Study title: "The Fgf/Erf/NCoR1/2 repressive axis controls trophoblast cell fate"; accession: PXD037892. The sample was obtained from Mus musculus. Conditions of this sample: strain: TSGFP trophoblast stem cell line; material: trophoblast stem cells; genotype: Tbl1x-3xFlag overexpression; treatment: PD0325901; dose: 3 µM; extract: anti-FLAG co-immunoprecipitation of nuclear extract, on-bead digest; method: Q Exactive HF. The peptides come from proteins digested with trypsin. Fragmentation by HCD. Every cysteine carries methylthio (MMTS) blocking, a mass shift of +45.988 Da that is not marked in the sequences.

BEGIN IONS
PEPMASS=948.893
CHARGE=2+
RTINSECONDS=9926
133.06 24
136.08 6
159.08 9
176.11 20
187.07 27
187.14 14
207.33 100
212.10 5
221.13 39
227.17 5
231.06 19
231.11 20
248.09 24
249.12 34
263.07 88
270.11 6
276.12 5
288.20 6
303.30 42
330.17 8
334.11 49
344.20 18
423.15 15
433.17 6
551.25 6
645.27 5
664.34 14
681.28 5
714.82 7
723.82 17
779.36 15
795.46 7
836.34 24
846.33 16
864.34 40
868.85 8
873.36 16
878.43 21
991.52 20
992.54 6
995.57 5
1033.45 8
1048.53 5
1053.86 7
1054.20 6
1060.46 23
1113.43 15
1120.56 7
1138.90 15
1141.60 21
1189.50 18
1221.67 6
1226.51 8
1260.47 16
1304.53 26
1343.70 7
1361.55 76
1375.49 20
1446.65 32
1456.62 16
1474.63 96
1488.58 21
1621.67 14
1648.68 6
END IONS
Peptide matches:
- FTLDCTHPVEDGIM[Oxidation]DAA, probability 99%
Modified residues: oxidation on M14 | Chemical formula: C79H121N19O29S3 | Theoretical neutral mass: 1895.7740 Da | Explained intensity: 47% | Neutral mass: 1895.771 Da | Order taken from the database: F1-T2, L3-H7, P8-V9
Explained peaks:
| m/z | ion |
|---|---|
| 221.13 | a2 |
| 231.11 | b2-H2O |
| 249.12 | b2 |
| 276.12 | y3 |
| 330.17 | internal TLD |
| 334.11 | internal M[Oxidation]DA |
| 344.20 | b3-H2O |
| 423.15 | y4 |
| 433.17 | internal DGIM[Oxidation] |
| 681.28 | b12^2 |
| 836.34 | a7 |
| 846.33 | b7-H2O |
| 864.34 | b7 |
| 868.85 | b15^2 |
| 1033.45 | y10 |
| 1060.46 | b9 |
| 1189.50 | b10 |
| 1304.53 | b11 |
| 1361.55 | b12 |
| 1446.65 | a13 |
| 1456.62 | b13-H2O |
| 1474.63 | b13 |
| 1621.67 | b14 |
| 1648.68 | y15 |